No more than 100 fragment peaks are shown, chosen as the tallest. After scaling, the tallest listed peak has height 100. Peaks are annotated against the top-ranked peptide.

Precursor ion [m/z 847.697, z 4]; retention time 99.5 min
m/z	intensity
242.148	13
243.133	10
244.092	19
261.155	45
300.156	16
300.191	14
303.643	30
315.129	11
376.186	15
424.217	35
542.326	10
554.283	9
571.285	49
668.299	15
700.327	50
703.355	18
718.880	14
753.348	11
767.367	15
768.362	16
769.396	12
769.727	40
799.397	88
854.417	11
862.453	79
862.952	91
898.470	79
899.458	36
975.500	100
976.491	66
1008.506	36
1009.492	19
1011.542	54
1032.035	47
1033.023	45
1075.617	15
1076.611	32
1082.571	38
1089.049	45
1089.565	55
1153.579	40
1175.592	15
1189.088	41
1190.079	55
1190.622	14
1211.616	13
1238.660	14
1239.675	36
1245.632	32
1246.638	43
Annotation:
y2 +NK	261.155
y3 +Y	424.217
y4 +F	571.285
y5 +E	700.327
y6 +V	799.397
y7 +V	898.470
y8 +L	1011.542
y9 +A	1082.571
y10 +E	1211.616
b2 +LE	243.133
b3 +G	300.156
b15(2+)	862.453
b17(2+) +PE	975.500
b18(2+) +I	1032.035
b19(2+) +N	1089.049
b20(2+) +E	1153.579
b20(3+)	769.396
b21(2+) +A	1189.088
b22(2+) +L	1245.632
int NE	244.092
int NEA	315.129
int VEF	376.186
b15(2+) 13C	862.952
Call: LEGSLTRLPERDEINPEINEALVVEFYNK
Certainty: highly likely
Modifications: none; Elemental formula: C150H239N39O50; Intensity explained: 59%; Bonds covered: 14 of 28; Source protein: Small ribosomal subunit protein uS4 (rpsD, P59133); Species: Streptococcus mutans

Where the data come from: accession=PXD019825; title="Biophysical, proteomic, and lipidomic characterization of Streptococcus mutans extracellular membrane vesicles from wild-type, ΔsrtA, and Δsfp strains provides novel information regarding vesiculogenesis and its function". Derived from Streptococcus mutans serotype C. Conditions of this sample: material: cytoplasmic membrane; medium: Terleckyj defined medium; genotype: sfp deletion. Digested with trypsin. Acquisition instrument: Q Exactive HF.